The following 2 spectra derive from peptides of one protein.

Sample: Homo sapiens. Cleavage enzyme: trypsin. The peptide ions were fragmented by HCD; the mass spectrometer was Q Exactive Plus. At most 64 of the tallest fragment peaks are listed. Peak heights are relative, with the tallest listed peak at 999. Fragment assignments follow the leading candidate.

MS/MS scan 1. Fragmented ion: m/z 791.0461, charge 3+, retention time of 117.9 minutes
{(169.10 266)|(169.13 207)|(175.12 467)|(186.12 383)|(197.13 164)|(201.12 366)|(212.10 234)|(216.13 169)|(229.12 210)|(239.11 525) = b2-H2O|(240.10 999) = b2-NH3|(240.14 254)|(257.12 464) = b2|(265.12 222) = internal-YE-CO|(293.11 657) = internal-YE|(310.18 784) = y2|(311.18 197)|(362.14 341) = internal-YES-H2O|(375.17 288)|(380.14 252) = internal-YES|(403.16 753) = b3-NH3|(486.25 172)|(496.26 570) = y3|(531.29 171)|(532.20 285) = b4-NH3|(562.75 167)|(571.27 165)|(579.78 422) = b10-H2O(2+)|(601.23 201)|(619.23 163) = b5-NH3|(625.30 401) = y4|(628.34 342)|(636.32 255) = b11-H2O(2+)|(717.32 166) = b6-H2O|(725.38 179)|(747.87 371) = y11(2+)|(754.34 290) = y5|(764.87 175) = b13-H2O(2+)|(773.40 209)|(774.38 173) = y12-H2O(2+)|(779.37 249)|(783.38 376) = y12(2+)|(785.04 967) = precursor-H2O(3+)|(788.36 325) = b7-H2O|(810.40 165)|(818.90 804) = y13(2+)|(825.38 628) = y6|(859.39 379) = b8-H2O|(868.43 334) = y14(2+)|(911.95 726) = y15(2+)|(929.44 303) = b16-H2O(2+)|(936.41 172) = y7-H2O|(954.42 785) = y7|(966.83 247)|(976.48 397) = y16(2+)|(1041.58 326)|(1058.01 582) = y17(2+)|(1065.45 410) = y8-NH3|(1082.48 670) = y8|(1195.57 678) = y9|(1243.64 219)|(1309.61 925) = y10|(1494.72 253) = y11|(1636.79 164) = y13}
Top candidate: QQYESVAAK[+57.0215]NLQEAEEWYK
Probability: 90%

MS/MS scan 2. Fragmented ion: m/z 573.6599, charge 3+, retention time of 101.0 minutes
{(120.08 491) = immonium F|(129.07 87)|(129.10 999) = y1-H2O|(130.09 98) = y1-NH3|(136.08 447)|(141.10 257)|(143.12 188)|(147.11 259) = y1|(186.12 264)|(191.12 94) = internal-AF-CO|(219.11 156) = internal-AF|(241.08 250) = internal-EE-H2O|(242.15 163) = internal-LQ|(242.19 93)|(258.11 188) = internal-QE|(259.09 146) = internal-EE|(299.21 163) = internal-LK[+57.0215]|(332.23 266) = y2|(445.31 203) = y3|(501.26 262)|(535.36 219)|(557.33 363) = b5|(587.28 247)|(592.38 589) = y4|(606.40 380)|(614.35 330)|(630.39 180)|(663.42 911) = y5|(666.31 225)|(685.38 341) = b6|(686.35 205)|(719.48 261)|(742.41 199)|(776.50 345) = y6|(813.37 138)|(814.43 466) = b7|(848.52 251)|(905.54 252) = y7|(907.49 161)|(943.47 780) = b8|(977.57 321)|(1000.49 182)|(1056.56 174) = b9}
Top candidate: KVESLQEEIAFLK[+57.0215]K
Probability: 90%

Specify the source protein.
Vimentin (VIM, P08670).

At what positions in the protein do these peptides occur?
KVESLQEEIAFLKK (223-236), QQYESVAAKNLQEAEEWYK (274-292).

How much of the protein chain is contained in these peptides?
Coverage by residue: 33 of 466 (7%).